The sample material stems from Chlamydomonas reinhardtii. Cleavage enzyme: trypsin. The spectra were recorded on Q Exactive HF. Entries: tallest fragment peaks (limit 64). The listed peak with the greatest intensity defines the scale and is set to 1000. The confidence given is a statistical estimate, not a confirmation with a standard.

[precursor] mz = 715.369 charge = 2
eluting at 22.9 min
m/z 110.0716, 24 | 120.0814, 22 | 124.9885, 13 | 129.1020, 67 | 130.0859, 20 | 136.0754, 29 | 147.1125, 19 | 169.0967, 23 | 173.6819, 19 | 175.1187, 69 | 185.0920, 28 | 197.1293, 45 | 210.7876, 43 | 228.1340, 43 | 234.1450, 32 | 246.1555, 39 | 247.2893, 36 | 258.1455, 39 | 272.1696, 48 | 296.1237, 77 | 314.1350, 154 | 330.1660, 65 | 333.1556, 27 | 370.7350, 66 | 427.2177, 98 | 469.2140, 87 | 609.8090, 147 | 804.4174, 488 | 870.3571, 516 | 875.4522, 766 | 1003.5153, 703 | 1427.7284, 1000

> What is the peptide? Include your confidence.
PSELQAAATSVEAR, 99%

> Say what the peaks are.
[(175.1187, "y1"), (185.0920, "b2"), (246.1555, "y2"), (296.1237, "b3-H2O"), (314.1350, "b3"), (330.1660, "internal SEL"), (427.2177, "b4"), (804.4174, "y8"), (875.4522, "y9"), (1003.5153, "y10")]

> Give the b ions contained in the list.
b2, b3 and b4.

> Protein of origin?
Mitochondrial NADH:ubiquinone oxidoreductase 16 kDa subunit (CHLRE_08g378050v5, Q6QAY0), residues 104 to 117.

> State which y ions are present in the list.
y1, y2, y8, y9 and y10.

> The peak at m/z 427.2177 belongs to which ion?
mz=427.2177; ion=b4; description=the first 4 residues (PSEL), charge 1+